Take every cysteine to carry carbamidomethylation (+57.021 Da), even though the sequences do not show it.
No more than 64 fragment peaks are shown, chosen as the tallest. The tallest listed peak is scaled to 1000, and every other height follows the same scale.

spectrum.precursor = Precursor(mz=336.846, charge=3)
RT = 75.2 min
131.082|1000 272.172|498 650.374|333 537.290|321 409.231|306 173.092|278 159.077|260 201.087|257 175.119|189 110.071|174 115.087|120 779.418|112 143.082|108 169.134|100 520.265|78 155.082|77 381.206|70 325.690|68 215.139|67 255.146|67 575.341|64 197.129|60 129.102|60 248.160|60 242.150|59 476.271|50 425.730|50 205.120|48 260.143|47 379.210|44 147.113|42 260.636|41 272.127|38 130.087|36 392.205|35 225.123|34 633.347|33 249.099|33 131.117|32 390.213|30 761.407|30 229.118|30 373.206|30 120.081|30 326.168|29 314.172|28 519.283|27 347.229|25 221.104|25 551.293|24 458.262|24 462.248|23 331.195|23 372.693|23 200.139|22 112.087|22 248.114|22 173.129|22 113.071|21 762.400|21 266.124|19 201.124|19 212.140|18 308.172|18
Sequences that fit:
#1 SAAELQHPR (prob. 0.99)
Mods: none; Share of listed intensity explained: 80%; Cleavages seen: 7 of 8; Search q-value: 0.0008; Cleavage: one end was not made by the enzyme
Peak assignments:
131.082|1000[a2] 272.172|498[y2] 650.374|333[y5] 537.290|321[y4] 409.231|306[y3] 173.092|278[internal-AE-CO] 159.077|260[b2] 201.087|257[internal-AE] 175.119|189[y1] 110.071|174[imm(H)] 115.087|120[internal-AA-CO] 779.418|112[y6] 143.082|108[internal-AA] 169.134|100[?] 520.265|78[y4-NH3] 155.082|77[?] 381.206|70[y6-H2O++] 325.690|68[y5++] 215.139|67[?] 255.146|67[y2-NH3] 575.341|64[?] 197.129|60[?] 129.102|60[?] 248.160|60[?] 242.150|59[internal-LQ] 476.271|50[?] 425.730|50[y7++] 205.120|48[y3++] 260.143|47[?] 379.210|44[internal-LQH] 147.113|42[?] 260.636|41[y4-NH3++] 272.127|38[internal-AAE] 130.087|36[?] 392.205|35[y3-NH3] 225.123|34[?] 633.347|33[y5-NH3] 249.099|33[?] 131.117|32[?] 390.213|30[y6++] 761.407|30[y6-H2O] 229.118|30[?] 373.206|30[?] 120.081|30[?] 326.168|29[?] 314.172|28[internal-AEL] 519.283|27[y4-H2O] 347.229|25[?] 221.104|25[?] 551.293|24[?] 458.262|24[?] 462.248|23[?] 331.195|23[?] 372.693|23[?] 200.139|22[?] 112.087|22[imm(R-NH3)] 248.114|22[?] 173.129|22[?] 113.071|21[?] 762.400|21[?] 266.124|19[internal-QH] 201.124|19[?] 212.140|18[?] 308.172|18[?]

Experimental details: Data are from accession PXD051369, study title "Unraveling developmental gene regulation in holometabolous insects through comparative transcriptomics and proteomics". Sample organism: Bombyx mori. Cryo-milled whole animals lysed in LDS/DTT, short NuPAGE gel run, in-gel trypsin digestion, C18 StageTips; 50 cm C18 nanoLC, Orbitrap Exploris 480, positive mode, top-20 DDA; MaxQuant LFQ. Sample details: material: whole animal; time: egg, freshly laid (white); stage: egg. Proteins were digested with trypsin. The spectra come from Orbitrap Exploris 480, and fragmentation was by HCD.